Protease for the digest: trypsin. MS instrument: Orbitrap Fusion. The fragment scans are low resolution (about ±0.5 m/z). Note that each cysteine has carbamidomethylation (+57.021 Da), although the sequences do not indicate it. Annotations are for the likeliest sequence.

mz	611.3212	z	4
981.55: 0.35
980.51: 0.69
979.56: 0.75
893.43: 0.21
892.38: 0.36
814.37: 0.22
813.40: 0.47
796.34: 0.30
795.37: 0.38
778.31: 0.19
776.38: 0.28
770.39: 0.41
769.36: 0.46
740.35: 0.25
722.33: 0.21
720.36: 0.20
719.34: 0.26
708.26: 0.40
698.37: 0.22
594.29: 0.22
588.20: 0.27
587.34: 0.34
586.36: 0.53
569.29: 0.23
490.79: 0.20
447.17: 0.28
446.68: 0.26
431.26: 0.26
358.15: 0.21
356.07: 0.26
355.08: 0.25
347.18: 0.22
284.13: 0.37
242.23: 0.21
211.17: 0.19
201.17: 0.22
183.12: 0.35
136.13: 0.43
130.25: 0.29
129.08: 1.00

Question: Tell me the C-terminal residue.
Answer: K, lysine.

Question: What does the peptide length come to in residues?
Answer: It has 21 residues.

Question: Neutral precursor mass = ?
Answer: M = (m/z − 1.00728) × 4 = 2441.256 Da.

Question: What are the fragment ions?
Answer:
284.13,y2
431.26,y3
594.29,y4
708.26,y5
795.37,y6
892.38,y7
569.29,b5
698.37,b6
813.40,b7
719.34,b13^2
776.38,b14^2
129.08,y1-H2O
778.31,y6-NH3
211.17,b2-NH3
446.68,y7^2 or b8-H2O^2
136.13,Y immonium
814.37,b7 isotope

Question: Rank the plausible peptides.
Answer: KVDILEDPLKDLGNPSNYFHK (0.99)